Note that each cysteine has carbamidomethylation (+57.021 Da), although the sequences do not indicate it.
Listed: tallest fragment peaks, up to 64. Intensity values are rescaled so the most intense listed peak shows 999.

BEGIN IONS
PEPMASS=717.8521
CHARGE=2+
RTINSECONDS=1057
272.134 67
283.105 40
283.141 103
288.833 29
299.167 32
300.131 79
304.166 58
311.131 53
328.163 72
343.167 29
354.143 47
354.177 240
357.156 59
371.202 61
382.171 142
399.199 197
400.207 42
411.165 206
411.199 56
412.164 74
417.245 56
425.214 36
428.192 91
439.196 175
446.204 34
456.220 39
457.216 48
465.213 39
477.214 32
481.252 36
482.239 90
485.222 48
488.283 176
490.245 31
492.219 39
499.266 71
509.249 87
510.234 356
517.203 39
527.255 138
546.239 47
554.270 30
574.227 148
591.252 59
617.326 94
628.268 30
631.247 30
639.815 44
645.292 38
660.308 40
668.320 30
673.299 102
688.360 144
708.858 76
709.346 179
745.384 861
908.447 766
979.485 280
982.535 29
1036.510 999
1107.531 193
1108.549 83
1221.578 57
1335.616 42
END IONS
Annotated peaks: 304.166 is y2, 417.245 is y3, 488.283 is y4, 617.326 is y5, 688.360 is y6, 745.384 is y7, 908.447 is y8, 979.485 is y9, 490.245 is y9^2, 1036.510 is y10, 1107.531 is y11, 554.270 is y11^2, 1221.578 is y12, 639.815 is y13^2, 1335.616 is y14, 668.320 is y14^2, 328.163 is b4, 399.199 is b5, 456.220 is b6, 527.255 is b7, 311.131 is b4-NH3, 382.171 is b5-NH3, 439.196 is b6-NH3, 509.249 is b7-H2O, 510.234 is b7-NH3, 673.299 is b8-NH3, 371.202 is a5, 499.266 is a7, 708.858 is precursor-H2O^2, 709.346 is precursor-NH3^2, 300.131 is internal GGNA
Top hit: VGGNAGAYGAEALER (0.99)
Formula: C60H95N19O22
Mass error: -0.2 ppm
Share of listed intensity explained: 73%
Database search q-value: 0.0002
Measured neutral mass: 1433.690 Da
Stretches of unproven order: E14-R15

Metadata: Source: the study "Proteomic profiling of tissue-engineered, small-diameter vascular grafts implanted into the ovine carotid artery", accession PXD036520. The sample was obtained from Ovis aries. The digestion used trypsin. The spectra were recorded on timsTOF Pro.